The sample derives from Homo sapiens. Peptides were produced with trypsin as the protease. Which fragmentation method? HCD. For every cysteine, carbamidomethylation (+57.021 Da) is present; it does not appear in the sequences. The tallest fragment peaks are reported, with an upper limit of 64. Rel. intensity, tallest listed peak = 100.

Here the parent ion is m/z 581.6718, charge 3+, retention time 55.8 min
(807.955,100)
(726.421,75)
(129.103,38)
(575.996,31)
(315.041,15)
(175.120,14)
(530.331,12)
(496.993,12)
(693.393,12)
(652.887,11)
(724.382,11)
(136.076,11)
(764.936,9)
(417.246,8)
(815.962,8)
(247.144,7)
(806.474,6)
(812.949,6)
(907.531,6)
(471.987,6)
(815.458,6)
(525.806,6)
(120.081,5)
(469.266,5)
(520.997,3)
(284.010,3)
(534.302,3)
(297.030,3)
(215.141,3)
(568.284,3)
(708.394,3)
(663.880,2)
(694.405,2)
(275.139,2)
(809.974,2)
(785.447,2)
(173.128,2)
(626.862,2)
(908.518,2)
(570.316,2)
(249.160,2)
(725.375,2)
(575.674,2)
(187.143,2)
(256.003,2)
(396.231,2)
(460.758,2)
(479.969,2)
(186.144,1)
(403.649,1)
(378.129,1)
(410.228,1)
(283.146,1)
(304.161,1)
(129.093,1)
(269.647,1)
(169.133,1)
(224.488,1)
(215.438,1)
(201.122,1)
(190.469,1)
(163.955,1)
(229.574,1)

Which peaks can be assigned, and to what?
175.120 = y1; 304.161 = y2; 417.246 = y3; 530.331 = y4; 693.393 = y5; 806.474 = y6; 907.531 = y7; 652.887 = y10^2; 726.421 = y11^2; 807.955 = y12^2; 469.266 = b7^2; 525.806 = b8^2; 663.880 = b10^2; 275.139 = b2-NH3; 410.228 = b6-NH3^2; 460.758 = b7-NH3^2; 575.996 = p-NH3^3; 120.081 = F immonium; 136.076 = Y immonium

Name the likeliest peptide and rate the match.
1. KYFQRITLYLIER (prob. 99%)